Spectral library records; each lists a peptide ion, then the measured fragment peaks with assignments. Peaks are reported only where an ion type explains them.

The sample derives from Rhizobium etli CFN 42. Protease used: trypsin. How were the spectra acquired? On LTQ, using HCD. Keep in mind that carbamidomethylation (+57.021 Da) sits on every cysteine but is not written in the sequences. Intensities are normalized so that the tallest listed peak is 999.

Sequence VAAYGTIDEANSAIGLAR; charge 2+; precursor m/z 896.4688
136.076,175 <Y immonium>
143.119,71 <a2>
171.114,267 <b2>
175.120,168 <y1>
207.114,118 <int AY-CO>
235.109,52 <int AY>
242.151,365 <b3>
246.157,97 <y2>
416.263,220 <y4>
529.348,80 <y5>
545.274,83 <b6-H2O>
600.388,80 <y6>
658.360,46 <b7-H2O>
687.418,114 <y7>
801.460,214 <y8>
872.499,331 <y9>
983.533,49 <y10-H2O>
1001.541,344 <y10>
1099.542,50 <y11-NH3>
1116.568,999 <y11>
1229.655,496 <y12>
1330.702,282 <y13>
1369.715,93 <y14-H2O>
1387.724,712 <y14>
1550.790,105 <y15>
Match confidence: firm